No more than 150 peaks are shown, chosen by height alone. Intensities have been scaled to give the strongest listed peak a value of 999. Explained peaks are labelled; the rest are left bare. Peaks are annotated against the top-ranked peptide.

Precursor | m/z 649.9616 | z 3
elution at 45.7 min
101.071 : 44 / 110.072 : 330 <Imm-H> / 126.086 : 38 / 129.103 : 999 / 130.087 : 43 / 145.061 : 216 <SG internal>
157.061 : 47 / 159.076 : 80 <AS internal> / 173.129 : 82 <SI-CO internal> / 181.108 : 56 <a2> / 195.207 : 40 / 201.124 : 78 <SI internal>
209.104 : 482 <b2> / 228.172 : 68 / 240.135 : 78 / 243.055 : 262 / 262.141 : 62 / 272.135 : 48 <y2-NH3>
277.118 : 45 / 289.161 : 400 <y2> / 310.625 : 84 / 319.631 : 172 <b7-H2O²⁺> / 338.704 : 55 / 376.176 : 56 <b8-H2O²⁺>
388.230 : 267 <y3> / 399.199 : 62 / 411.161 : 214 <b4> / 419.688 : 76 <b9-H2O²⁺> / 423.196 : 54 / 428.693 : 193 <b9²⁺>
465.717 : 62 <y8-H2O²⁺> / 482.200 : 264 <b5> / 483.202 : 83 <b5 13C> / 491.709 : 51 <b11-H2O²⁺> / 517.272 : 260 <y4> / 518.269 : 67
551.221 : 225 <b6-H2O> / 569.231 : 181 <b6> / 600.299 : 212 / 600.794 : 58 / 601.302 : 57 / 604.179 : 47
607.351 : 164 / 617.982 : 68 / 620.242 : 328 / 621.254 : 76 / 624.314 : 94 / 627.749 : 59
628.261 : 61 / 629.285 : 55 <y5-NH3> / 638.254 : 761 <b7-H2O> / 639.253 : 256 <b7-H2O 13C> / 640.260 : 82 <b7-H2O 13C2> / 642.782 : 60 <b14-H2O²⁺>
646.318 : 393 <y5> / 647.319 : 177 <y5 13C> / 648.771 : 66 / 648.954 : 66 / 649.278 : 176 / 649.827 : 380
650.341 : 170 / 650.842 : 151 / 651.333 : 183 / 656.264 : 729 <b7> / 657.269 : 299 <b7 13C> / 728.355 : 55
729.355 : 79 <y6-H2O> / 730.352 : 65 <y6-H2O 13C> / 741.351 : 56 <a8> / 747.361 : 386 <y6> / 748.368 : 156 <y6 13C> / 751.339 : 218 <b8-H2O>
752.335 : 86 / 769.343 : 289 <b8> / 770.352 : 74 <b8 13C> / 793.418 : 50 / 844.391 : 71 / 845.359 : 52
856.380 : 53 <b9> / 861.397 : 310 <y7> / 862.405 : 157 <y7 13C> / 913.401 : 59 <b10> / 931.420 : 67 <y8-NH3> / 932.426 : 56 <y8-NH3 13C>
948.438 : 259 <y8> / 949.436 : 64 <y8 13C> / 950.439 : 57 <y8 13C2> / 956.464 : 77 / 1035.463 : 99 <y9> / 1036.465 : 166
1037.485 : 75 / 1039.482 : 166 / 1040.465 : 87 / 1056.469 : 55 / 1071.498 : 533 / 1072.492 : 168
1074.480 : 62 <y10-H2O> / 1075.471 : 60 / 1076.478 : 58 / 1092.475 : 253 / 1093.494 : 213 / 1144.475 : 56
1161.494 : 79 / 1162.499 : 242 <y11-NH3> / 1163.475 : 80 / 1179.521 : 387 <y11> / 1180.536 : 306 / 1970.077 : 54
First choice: HASDASSISGSSNTEEVRN (99%)
Elemental formula: C75H122N26O35 | Theoretical neutral mass: 1946.8566 Da | Mass error: +3.3 ppm | Matched intensity: 58% | Backbone bonds with an ion: 15 of 18 | Protein match: Zinc finger and BTB domain-containing protein 24 (ZBTB24, O43167) | Residues: 517-535 | Protein's organism: Homo sapiens

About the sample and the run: The sample was taken from Homo sapiens. Conditions of this sample: material: cultured cells; method: SILAC triplex (light, medium, heavy), Q Exactive HCD DDA; mixed cell types: embryonic stem cells, embryonic stem cell-derived MSC, bone marrow-derived MSC; extract: nuclear protein fraction; fraction: 2. Fragmentation: HCD.